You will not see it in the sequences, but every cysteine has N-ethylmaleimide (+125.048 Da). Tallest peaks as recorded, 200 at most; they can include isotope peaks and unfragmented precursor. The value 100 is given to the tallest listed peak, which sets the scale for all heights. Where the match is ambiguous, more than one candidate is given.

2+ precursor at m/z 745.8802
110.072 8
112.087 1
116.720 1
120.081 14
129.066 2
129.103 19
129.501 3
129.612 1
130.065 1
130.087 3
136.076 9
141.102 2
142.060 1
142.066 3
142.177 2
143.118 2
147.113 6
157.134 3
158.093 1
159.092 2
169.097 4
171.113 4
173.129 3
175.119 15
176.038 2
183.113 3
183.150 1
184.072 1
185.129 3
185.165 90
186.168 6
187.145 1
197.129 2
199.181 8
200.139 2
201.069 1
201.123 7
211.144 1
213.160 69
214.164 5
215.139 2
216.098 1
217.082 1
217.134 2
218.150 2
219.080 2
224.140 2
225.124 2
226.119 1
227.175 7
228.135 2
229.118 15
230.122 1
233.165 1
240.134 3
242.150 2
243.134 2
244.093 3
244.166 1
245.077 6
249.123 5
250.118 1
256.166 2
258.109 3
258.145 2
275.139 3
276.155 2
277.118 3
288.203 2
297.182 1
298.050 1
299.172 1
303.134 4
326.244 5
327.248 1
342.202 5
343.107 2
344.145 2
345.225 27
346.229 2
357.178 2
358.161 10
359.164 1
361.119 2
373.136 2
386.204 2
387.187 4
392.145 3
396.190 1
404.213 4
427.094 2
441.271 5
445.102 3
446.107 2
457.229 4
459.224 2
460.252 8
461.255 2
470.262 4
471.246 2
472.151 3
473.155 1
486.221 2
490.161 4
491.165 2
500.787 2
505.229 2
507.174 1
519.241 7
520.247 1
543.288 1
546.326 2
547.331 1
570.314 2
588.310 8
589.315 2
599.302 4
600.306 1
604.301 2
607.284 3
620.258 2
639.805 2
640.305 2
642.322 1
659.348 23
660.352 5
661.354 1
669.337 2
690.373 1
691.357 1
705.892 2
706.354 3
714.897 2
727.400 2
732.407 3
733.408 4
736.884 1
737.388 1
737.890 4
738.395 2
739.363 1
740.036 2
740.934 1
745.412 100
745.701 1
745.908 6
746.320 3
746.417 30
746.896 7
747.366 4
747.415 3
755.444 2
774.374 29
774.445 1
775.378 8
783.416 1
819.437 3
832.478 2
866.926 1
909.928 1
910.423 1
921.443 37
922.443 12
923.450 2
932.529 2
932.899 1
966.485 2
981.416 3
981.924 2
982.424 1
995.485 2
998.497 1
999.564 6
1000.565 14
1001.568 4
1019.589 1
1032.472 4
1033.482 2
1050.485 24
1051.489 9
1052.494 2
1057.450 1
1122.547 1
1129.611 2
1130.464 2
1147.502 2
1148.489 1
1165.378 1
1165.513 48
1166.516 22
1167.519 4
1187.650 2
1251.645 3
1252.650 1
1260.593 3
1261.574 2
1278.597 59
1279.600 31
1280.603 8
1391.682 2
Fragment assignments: [(175.119, "y1 +R"), (288.203, "y2 +L"), (345.225, "y3 +G"), (460.252, "y4 +D"), (588.310, "y5 +Q"), (659.348, "y6 +A"), (774.374, "y7 +D"), (921.443, "y8 +F"), (1050.485, "y9 +E"), (1165.513, "y10 +D"), (1278.597, "y11 +L"), (639.805, "y11^2"), (1391.682, "y12 +I"), (213.160, "b2 +VI"), (326.244, "b3 +L"), (441.271, "b4 +D"), (570.314, "b5 +E"), (158.093, "y1-NH3"), (642.322, "y6-NH3"), (1032.472, "y9-H2O"), (1147.502, "y10-H2O"), (1148.489, "y10-NH3"), (1260.593, "y11-H2O"), (1261.574, "y11-NH3"), (185.165, "a2"), (143.118, "int(GL-CO)"), (171.113, "int(GL)"), (199.181, "int(IL-CO)"), (201.123, "int(LD-CO)"), (216.098, "int(QD-CO)"), (217.082, "int(DE-CO)"), (227.175, "int(IL)"), (229.118, "int(LD)"), (244.093, "int(QD)"), (245.077, "int(DE)"), (249.123, "int(EF-CO)"), (277.118, "int(EF)"), (342.202, "int(ILD)"), (358.161, "int(LDE)"), (392.145, "int(DEF)"), (471.246, "int(ILDE)"), (505.229, "int(LDEF)"), (507.174, "int(DEFD)"), (112.087, "immonium R-NH3"), (120.081, "immonium F"), (186.168, "a2 isotope"), (214.164, "b2 isotope"), (230.122, "int(LD) isotope"), (327.248, "b3 isotope"), (346.229, "y3 isotope"), (359.164, "int(LDE) isotope"), (461.255, "y4 isotope"), (589.315, "y5 isotope"), (640.305, "y11^2 isotope"), (660.352, "y6 isotope"), (661.354, "y6 2nd isotope"), (775.378, "y7 isotope"), (922.443, "y8 isotope"), (923.450, "y8 2nd isotope"), (1033.482, "y9-H2O isotope"), (1051.489, "y9 isotope"), (1052.494, "y9 2nd isotope"), (1166.516, "y10 isotope"), (1167.519, "y10 2nd isotope"), (1279.600, "y11 isotope"), (1280.603, "y11 2nd isotope")]
Assignment: VILDEFDAQDGLR
Est. probability: 0.99
Alternative assignments: none close
Modified residues: none
Theoretical neutral mass: 1489.7413 Da
Share of listed intensity explained: 60%
Backbone bonds with an ion: 12 of 12
Protein's organism: Drosophila melanogaster

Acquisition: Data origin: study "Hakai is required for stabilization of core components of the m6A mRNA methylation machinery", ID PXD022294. Sample from Drosophila melanogaster. Sample conditions: strain: S2R+; material: cells; genotype: control knockdown (lacZ dsRNA). Enzyme used for proteolysis: trypsin. Instrument: Q Exactive Plus; fragmentation: HCD.